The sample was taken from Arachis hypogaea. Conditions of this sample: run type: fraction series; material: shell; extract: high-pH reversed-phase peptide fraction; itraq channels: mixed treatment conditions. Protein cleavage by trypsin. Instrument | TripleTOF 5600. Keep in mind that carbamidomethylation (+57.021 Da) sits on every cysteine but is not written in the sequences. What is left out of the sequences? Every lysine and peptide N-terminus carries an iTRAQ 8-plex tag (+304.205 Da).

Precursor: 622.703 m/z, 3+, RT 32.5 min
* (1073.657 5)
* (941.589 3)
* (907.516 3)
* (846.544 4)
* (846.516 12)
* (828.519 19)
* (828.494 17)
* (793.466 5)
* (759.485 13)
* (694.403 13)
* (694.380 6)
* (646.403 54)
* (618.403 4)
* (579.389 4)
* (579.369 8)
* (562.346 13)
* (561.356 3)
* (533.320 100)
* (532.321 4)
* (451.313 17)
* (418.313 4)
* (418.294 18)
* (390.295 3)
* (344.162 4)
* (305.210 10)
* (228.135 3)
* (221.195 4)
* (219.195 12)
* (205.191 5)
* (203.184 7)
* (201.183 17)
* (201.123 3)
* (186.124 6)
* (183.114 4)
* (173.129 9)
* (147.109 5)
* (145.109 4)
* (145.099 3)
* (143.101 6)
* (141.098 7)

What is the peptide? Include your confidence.
IDIISINVDQK
Confidence: 0.99

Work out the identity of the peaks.
y1+ (451.313), y2+ (579.369), y3+ (694.403), y4+ (793.466), y5+ (907.516), b1+ (418.294), b2+ (533.320), b3+ (646.403), b4+ (759.485), b5+ (846.516), b7+ (1073.657), y2-NH3+ (562.346), b6-H2O+ (941.589), a1+ (390.295), a3+ (618.403), int. IS-CO (173.129), int. IS (201.123), int. IN (228.135), tag ion (305.210)

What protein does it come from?
Dipeptidylpeptidase IV N-terminal domain-containing protein (Ahy_A08g038268, A0A445BT13), residues 474 to 484; number of other genes with the same peptide: 1.